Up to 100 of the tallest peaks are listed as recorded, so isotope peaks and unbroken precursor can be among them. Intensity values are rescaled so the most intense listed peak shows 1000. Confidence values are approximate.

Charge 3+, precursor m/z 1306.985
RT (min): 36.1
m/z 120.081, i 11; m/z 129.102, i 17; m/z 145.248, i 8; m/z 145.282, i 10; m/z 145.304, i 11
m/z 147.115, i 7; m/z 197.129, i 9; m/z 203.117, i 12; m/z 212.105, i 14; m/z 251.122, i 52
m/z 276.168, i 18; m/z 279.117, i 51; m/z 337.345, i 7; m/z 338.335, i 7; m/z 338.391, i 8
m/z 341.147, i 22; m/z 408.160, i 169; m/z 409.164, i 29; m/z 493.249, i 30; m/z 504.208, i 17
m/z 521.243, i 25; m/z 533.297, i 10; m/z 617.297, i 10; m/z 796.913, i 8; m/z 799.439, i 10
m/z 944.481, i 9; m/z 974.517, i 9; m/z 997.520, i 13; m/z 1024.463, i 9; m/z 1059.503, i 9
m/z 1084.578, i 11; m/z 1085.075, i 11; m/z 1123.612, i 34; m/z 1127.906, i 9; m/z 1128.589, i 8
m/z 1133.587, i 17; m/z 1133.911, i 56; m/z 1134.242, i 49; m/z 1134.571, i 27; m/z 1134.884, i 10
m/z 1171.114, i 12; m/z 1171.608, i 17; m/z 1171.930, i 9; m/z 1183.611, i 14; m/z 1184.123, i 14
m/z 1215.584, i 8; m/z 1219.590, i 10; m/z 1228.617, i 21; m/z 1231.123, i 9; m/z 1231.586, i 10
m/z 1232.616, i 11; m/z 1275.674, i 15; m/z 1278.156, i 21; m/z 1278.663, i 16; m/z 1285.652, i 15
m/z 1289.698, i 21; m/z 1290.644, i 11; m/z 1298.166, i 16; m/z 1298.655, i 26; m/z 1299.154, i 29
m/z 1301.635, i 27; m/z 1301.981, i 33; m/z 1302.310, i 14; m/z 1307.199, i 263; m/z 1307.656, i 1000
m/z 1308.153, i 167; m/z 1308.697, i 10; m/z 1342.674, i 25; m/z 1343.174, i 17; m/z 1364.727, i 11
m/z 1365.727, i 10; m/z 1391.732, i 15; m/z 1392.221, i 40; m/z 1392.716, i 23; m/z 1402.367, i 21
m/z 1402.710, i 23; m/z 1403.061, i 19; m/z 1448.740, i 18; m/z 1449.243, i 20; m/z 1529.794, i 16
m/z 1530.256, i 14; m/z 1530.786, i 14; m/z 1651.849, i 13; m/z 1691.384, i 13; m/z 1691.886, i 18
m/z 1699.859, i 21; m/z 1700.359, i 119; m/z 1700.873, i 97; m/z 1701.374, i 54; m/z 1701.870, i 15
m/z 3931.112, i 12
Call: FMEIPNEYIVEVDGDSFNVKVEPVYSSGIKKEEK, fairly confident, 90%
Mods: none | Formula: C177H272N40O58S | Calculated mass: 3917.9285 Da | Intensity explained: 17% | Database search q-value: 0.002 | Source protein: Pyruvate carboxylase subunit B (pycB, Q6M0D1) | Position in protein: 458-491 | Taxon: Methanococcus maripaludis | Observed mass: 3917.933 Da | Stretches of unproven order: F1-M2, P5-E7, V10-D15, S16-E22, P23-K30, K31-E33
Peak annotations: y(1) 147.115, y(4) 533.297, y(12) 1364.727, y(19)^2+ 1084.578, y(25)^2+ 1391.732, y(27)^2+ 1529.794, y(30)^2+ 1699.859, b(2) 279.117, b(3) 408.160, b(4) 521.243, b(8) 1024.463, y(1)-18 129.102, y(20)-17^2+ 1133.587, b(10)-17 1219.590, a(2) 251.122, a(4) 493.249, int. PNE 341.147, int. PNEY 504.208, int. PNEYI 617.297, F immonium 120.081, b(3) 13C 409.164, y(19)^2+ 13C 1085.075, y(12) 13C 1365.727

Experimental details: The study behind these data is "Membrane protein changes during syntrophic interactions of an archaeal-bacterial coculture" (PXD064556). Species in the dataset: Nitratidesulfovibrio vulgaris str. Hildenborough and Methanococcus maripaludis S2. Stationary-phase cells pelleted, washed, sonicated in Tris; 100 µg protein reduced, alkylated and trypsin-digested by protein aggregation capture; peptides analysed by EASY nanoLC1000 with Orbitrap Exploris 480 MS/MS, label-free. Experimental condition: treatment: monoculture; material: whole cells; medium: CCMA medium, anaerobic, 37 °C; time: stationary phase. The protease used was trypsin. How were the spectra acquired? On Orbitrap Exploris 480, using HCD.